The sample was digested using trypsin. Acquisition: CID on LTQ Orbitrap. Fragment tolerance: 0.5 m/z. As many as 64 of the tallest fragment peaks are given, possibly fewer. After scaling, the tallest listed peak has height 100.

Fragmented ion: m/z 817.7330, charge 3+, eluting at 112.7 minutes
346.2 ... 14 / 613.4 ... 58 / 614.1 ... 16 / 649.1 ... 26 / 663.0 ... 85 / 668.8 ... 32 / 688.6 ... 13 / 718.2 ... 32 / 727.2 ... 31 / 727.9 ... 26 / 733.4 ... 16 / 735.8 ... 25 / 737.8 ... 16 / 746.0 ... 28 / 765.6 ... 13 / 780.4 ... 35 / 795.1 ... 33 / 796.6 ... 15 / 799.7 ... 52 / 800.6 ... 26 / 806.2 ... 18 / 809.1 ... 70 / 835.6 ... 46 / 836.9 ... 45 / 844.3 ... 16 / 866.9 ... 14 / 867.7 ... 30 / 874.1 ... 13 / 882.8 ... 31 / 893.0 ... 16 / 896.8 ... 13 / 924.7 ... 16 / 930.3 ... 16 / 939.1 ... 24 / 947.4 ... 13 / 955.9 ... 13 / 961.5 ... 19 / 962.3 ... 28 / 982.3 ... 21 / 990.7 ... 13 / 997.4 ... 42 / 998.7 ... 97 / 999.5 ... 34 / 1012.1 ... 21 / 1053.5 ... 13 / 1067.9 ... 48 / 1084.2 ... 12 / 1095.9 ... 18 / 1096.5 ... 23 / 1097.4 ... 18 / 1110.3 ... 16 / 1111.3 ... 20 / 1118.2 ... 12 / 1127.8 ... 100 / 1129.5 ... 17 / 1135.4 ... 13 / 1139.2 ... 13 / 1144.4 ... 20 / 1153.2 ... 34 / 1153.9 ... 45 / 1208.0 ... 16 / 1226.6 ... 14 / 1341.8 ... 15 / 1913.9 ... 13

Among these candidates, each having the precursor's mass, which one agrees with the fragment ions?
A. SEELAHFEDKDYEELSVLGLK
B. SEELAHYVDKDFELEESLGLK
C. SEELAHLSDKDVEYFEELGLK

C - SEELAHLSDKDVEYFEELGLK. Match counts for b and y ions: 10 for A, 10 for B and 27 for C.

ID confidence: 99%
Annotated peaks:
- y6, 688.6
- y7 +F, 835.6
- y8 +Y, 998.7
- y9 +E, 1127.8
- y10 +V, 1226.6
- y10++, 614.1
- y11 +D, 1341.8
- y12++ +K, 735.8
- y14++ +SD, 836.9
- y15++ +L, 893.0
- y16++ +H, 961.5
- y17++ +A, 997.4
- y18++ +L, 1053.5
- y19++ +E, 1118.2
- y19+++, 746.0
- b3 +SEE, 346.2
- b7, 780.4
- b8 +S, 867.7
- b11++ +DKD, 613.4
- b12++ +V, 663.0
- b14++ +EY, 809.1
- b15++ +F, 882.8
- b18++ +EEL, 1067.9
- b19++ +G, 1096.5
- b20++ +L, 1153.2
- b20-H2O++, 1144.4
- y8 isotope, 999.5